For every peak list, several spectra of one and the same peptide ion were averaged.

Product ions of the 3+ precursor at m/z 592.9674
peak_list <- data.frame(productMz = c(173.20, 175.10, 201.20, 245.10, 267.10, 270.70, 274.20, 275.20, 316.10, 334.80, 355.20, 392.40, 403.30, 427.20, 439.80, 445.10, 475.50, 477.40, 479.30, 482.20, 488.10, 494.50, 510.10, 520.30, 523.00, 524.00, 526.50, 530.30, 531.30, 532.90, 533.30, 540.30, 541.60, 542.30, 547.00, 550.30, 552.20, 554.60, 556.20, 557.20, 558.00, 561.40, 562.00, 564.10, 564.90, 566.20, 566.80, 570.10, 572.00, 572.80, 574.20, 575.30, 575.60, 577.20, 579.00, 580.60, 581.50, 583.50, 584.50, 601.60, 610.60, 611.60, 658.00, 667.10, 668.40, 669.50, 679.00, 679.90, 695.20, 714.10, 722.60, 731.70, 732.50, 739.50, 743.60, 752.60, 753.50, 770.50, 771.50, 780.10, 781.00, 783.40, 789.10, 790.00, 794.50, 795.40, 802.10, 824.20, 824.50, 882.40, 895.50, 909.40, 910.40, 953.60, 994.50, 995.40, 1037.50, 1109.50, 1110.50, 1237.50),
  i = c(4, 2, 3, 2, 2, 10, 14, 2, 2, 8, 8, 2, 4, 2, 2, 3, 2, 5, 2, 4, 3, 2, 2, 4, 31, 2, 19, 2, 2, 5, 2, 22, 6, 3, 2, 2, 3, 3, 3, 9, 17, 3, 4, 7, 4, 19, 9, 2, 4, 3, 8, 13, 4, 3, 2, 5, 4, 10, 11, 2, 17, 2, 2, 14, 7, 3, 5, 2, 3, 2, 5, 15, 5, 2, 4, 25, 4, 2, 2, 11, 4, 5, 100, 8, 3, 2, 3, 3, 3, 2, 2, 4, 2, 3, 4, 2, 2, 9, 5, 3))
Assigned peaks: y13++ at 789.10; b13++ at 752.60; y4 at 540.30; y13+++ at 526.50; y10++ or b11-H2O++ at 610.60; y12++ at 731.70; y11++ at 667.10; y2 at 274.20; y13-H2O++ at 780.10; y4++ at 270.70; b10 at 1109.50; y5 at 668.40; y8++ at 477.40; b10 13C at 1110.50; y6 at 783.40; a2 at 173.20; b9 at 994.50; y3 at 403.30; b14++ at 802.10; y8 at 953.60; y5 13C at 669.50; b2 at 201.20; b7 at 824.50; b8 at 895.50; b3 at 316.10; b9 13C at 995.40; y1 at 175.10
Peptide candidates:
- SLDELHEAVDKHEVR | 0.99
PTMs: none
Formula: C75H121N23O27
Theoretical neutral mass: 1775.8802 Da
Share of listed intensity explained: 49%
Cleavages seen: 11 of 14
Stretches of unproven order: S1-L2, L5-E7

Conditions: The biological material was derived from Schizosaccharomyces pombe. Method used for fragmentation: CID. Low-resolution MS/MS; allow 0.5 m/z on fragment masses.